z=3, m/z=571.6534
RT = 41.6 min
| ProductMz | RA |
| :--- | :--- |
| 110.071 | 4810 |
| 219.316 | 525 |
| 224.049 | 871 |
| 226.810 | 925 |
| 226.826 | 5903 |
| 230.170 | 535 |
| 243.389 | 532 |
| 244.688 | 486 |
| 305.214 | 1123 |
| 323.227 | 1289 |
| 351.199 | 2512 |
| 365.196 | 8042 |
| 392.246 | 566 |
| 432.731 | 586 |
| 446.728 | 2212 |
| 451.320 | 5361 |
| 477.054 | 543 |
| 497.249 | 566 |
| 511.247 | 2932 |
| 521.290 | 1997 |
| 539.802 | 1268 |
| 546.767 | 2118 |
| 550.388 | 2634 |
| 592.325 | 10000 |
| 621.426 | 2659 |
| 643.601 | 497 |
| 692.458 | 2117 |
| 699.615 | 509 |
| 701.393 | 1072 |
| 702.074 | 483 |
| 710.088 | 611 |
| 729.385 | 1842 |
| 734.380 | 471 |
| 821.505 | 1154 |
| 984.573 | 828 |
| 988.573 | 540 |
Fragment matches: 451.320 y1+ | 550.388 y2+ | 621.426 y3+ | 692.458 y4+ | 821.505 y5+ | 984.573 y6+ | 392.246 b1+ | 521.290 b2+ | 592.325 b3+ | 729.385 b4+ | 365.196 b4++ | 446.728 b5++ | 511.247 b6++ | 546.767 b7++ | 701.393 a4+ | 110.071 imm H | 305.214 whole tag
Best candidate: (+304.21)-SEAHYEAAVK(+304.21) (prob. 0.99)
Chemical formula: C64[13C]14H123N15[15N]4O23 | Theoretical neutral mass: 1711.9390 Da | Error: -0.4 ppm | Share of listed intensity explained: 72% | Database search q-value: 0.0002 | Protein: Maltose/maltodextrin transport permease homologue (malF, Q6MNM0) | Protein's organism: Bdellovibrio bacteriovorus | Neutral mass: 1711.938 Da | Stretches of unproven order: none

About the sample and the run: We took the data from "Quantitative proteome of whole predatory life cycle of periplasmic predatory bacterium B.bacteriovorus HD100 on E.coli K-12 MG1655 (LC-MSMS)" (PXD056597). Organism: Bdellovibrio bacteriovorus HD100. Conditions of this sample: strain: HD100 and K-12 MG1655; material: cell pellet; genotype: wild type; medium: Ca/HEPES buffer. Protease for the digest: trypsin. The instrument used was Orbitrap Fusion Lumos.